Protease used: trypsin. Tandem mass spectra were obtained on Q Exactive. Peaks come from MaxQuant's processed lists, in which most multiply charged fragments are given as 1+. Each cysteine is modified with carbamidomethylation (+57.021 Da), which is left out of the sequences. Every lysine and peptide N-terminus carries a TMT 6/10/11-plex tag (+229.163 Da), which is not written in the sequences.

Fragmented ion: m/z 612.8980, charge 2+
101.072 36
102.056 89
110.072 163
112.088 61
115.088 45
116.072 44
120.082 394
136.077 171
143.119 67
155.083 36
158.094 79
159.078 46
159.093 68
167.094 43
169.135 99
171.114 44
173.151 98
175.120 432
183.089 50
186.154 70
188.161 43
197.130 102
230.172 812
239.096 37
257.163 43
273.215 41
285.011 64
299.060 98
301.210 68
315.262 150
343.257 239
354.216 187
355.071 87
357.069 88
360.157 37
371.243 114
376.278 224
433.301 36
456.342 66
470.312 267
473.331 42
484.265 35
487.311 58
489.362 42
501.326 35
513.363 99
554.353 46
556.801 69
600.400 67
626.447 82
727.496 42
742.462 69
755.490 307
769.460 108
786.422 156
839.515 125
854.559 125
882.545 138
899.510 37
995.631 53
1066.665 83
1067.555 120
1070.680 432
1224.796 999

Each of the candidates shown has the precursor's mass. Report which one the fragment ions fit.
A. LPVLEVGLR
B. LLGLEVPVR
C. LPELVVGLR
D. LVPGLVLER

Option B. Ion matches (b and y): 3 for A, 11 for B, 3 for C and 3 for D.

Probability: 99%
Matched peaks: 102.056 immonium E, 112.088 immonium R-NH3, 158.094 y1-NH3, 175.120 y1, 230.172 cleaved tag, 257.163 y2-NH3, 315.262 a1, 343.257 b1, 354.216 y3-NH3, 371.243 y3, 456.342 b2, 470.312 y4, 513.363 b3, 626.447 b4, 727.496 a5, 755.490 b5, 769.460 y7, 854.559 b6, 882.545 y8, 1224.796 p